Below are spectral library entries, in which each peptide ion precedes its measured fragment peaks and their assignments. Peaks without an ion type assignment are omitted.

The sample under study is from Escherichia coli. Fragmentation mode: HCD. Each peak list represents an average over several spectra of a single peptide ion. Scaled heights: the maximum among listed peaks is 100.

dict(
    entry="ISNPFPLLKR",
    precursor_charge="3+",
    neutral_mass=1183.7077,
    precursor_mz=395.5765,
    mz=[626.434, 120.081, 870.554, 313.721, 175.119, 202.082, 773.502, 173.129, 435.781, 201.123, 416.297, 529.381, 211.144, 183.149, 609.409, 299.135, 484.290, 387.253, 303.214, 359.171, 212.103, 174.087, 290.857, 158.093, 324.228, 297.155, 183.113, 492.802, 184.108, 399.271, 315.166, 286.187, 242.186, 412.219],
    int=[100, 83, 26, 24, 23, 15, 14, 14, 12, 10, 8, 8, 5, 5, 4, 4, 4, 4, 3, 3, 3, 2, 2, 2, 2, 2, 2, 2, 2, 2, 2, 2, 2, 2],
    ann=["y5", "F immonium", "y7", "y5 2+", "y1", "SN internal", "y6", "a2", "y7 2+", "b2", "y3", "y4", "PL internal", "PL-CO internal", "y5-NH3", "SNP internal", "y8-NH3 2+", "y6 2+", "y2", "NPF internal", "NP internal", "SN-CO internal", "y7 3+", "y1-NH3", "PLL internal", "b3-H2O", "b2-H2O", "y8 2+", "NP-CO internal", "y3-NH3", "b3", "y2-NH3", "LK internal", "b4"]
)
Assignment confidence: 99%